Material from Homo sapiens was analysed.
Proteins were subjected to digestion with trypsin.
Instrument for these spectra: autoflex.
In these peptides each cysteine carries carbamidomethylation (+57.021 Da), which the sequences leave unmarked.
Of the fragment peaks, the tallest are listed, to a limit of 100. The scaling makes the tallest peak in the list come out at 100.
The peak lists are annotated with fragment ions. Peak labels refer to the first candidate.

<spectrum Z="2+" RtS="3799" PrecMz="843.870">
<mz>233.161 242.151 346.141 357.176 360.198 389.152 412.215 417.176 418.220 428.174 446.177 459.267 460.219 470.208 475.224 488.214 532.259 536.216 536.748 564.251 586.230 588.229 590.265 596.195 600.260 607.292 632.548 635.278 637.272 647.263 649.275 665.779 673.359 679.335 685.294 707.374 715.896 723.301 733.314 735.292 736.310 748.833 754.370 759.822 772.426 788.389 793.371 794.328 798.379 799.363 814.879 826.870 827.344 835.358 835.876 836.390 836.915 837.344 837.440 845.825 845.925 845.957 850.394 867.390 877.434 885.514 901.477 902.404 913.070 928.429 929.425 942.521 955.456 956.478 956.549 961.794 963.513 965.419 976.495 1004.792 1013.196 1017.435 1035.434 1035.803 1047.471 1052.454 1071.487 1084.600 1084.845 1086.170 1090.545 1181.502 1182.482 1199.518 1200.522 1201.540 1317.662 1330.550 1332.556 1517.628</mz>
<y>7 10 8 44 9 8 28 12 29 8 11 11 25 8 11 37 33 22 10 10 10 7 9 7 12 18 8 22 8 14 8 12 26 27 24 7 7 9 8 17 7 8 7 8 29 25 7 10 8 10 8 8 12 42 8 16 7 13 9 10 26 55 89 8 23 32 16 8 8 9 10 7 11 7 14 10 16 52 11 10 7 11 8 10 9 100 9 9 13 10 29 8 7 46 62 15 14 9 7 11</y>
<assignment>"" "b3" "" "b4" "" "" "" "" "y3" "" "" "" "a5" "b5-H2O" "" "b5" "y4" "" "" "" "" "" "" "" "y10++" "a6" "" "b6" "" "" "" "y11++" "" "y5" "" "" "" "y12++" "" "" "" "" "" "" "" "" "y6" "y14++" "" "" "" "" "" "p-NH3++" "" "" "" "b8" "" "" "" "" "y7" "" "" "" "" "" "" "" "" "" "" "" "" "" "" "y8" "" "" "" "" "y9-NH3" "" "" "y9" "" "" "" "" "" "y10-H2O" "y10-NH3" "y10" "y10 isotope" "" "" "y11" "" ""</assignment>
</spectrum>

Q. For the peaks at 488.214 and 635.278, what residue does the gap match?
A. Measured gap 147.064 versus residue mass 147.068: a match to phenylalanine (F).

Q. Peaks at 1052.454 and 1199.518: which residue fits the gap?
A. The gap comes to 147.064. The residue that fits is phenylalanine (F), residue mass 147.068.

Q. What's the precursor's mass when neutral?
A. The neutral mass is 1685.725 Da, from (m/z − 1.00728) × 2.

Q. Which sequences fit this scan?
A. VAADMFSDGNFNWGR
Conf.: 0.99

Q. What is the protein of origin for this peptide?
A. Apoptosis regulator BAX (BAX, Q07812), residues 95 to 109.